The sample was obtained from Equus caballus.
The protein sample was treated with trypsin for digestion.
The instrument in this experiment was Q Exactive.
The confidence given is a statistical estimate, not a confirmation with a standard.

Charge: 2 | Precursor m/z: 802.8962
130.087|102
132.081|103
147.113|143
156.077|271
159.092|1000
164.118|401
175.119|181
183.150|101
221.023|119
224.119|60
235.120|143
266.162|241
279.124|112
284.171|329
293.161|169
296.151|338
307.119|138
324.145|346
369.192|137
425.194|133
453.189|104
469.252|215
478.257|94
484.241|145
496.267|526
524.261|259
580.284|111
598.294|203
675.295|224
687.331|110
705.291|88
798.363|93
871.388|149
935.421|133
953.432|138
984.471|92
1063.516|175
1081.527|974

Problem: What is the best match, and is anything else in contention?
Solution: VTWHPLSADEGQHK (high, 99%)

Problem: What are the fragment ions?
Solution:
159.092 imm W
1081.527 y10
496.267 a4
324.145 int(WH)
296.151 int(WH-CO)
284.171 y2
524.261 b4
266.162 y2-H2O
469.252 y4
598.294 y5
1063.516 y10-H2O
871.388 y8
484.241 int(PLSAD)
235.120 int(HP)
147.113 y1
369.192 b3-H2O
425.194 int(TWH)
580.284 y5-H2O
130.087 y1-NH3
984.471 y9

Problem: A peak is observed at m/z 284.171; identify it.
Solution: At m/z 284.171: y2, corresponding to the last 2 residues (HK), charge 1+.